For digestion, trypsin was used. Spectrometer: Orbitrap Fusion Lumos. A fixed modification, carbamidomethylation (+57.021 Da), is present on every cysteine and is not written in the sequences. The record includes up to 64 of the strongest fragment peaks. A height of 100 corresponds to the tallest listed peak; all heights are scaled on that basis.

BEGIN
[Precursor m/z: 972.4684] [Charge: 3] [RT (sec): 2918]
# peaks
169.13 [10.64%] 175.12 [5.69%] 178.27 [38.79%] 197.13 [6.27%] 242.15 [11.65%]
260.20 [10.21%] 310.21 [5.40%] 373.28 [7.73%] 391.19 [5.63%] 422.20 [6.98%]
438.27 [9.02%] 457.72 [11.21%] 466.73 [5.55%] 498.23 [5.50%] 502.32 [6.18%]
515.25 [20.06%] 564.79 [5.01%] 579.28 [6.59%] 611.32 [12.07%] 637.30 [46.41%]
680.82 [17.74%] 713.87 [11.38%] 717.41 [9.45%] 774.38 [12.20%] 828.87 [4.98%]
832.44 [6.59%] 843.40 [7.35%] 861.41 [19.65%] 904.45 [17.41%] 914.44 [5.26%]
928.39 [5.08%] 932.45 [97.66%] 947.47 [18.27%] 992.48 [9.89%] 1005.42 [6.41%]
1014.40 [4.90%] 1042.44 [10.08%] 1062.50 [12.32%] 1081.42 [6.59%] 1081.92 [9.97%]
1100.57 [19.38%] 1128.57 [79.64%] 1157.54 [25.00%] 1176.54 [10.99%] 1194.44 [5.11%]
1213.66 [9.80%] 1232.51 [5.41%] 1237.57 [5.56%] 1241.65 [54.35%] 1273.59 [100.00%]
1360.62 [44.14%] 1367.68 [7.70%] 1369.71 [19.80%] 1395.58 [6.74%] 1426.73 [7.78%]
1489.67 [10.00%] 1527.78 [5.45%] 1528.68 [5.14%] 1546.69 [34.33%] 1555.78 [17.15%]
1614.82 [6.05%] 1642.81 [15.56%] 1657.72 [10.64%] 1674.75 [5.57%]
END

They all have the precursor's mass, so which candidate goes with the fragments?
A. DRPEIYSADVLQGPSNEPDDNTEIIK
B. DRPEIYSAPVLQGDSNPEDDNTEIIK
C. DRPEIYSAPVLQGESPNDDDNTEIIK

C fits best. Counting the matched b and y ions gives 13 for A, 23 for B and 31 for C.

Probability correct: 99%
Peak identities:
* 169.13 = PV-CO internal
* 197.13 = PV internal
* 242.15 = LQ internal
* 260.20 = y2
* 310.21 = PVL internal
* 373.28 = y3
* 422.20 = b7-H2O^2+
* 438.27 = PVLQ internal
* 457.72 = b8-H2O^2+
* 466.73 = b8^2+
* 498.23 = b4
* 502.32 = y4
* 515.25 = b9^2+
* 564.79 = b10^2+
* 611.32 = b5
* 637.30 = y11^2+
* 680.82 = y12^2+
* 713.87 = b13^2+
* 717.41 = y6
* 774.38 = b6
* 828.87 = y15-H2O^2+
* 832.44 = y7
* 843.40 = b7-H2O
* 861.41 = b7
* 904.45 = a8
* 914.44 = b8-H2O
* 932.45 = b8
* 947.47 = y8
* 992.48 = y18^2+
* 1062.50 = y9
* 1100.57 = a10
* 1128.57 = b10
* 1176.54 = y10
* 1213.66 = a11
* 1241.65 = b11
* 1273.59 = y11
* 1360.62 = y12
* 1369.71 = b12
* 1426.73 = b13
* 1489.67 = y13
* 1527.78 = a14
* 1528.68 = y14-H2O
* 1546.69 = y14
* 1555.78 = b14
* 1614.82 = a15
* 1642.81 = b15
* 1657.72 = y15-NH3
* 1674.75 = y15